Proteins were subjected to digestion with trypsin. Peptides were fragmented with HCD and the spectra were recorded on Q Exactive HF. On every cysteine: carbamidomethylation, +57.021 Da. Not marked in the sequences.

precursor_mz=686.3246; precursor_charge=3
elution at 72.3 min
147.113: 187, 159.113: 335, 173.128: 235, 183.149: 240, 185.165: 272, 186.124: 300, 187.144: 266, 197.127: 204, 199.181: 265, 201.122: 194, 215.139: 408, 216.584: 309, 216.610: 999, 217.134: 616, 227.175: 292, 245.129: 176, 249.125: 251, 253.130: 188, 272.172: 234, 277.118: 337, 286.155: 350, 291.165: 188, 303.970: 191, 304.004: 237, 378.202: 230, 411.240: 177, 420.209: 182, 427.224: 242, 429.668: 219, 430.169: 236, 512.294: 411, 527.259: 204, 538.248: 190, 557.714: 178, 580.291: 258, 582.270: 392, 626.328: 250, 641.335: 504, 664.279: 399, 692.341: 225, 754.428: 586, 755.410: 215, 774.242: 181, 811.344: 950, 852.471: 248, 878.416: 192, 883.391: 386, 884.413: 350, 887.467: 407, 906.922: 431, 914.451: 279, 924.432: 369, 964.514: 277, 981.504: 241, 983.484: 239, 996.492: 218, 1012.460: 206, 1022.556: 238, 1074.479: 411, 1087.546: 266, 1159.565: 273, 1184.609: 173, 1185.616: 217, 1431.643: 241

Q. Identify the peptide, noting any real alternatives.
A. PFGPQVEEVCCLETHVR, 99%

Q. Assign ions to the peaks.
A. a2 217.13, b2 245.13, y3 411.24, y4 512.29, b5 527.26, b6 626.33, y5 641.34, y6 754.43, y14^2 878.42, b15-18^2 883.39, b8 884.41, y15^2 906.92, y7 914.45, b9 983.48, y8 1074.48, y11 1431.64